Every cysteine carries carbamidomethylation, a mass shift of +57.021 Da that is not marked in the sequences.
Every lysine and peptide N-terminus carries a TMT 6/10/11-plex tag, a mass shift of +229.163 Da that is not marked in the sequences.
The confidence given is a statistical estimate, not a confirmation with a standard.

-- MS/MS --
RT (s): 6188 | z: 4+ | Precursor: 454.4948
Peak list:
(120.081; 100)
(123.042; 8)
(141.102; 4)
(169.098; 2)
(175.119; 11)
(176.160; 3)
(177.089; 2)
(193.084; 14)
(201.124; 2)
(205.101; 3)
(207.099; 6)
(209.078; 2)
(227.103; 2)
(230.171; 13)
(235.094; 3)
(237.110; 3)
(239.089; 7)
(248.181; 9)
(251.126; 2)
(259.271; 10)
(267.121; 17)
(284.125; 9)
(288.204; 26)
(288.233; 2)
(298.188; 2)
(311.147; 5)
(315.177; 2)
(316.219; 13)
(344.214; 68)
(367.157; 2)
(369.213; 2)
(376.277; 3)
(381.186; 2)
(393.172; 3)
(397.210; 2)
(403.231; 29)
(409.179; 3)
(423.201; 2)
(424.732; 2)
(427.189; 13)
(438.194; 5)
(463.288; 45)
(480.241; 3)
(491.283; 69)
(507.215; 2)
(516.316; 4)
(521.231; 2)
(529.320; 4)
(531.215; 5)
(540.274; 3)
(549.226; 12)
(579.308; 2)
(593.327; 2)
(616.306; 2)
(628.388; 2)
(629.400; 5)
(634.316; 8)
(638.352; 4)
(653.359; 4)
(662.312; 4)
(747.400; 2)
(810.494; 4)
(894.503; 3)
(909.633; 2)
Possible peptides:
* NFFPADLQLIDLR plus an aluminium ion in place of three protons (+23.958 Da), site not determined | 0.90
Protein: Putative sporulation hydrolase CotR (cotR, O06996); Species: Bacillus subtilis
Interpreted peaks:
y1 175.12
y2 288.20
y3 427.19
y4 540.27
y5 653.36
y7 894.50
b1 344.21
b2 491.28
b3 638.35
y3-H2O 409.18
a1 316.22
a2 463.29
internal-PA-CO 141.10
internal-PA 169.10
internal-PAD 284.13
internal-PADL 397.21
F immonium 120.08
tag ion 230.17

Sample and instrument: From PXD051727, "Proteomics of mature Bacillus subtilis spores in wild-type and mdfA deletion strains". Organism: Bacillus subtilis PY79. Sample details: strain: PY79; material: mature spores; extract: high pH reversed-phase peptide fraction; fraction: 6. Proteolysis: trypsin. For these measurements the instrument was Orbitrap Fusion.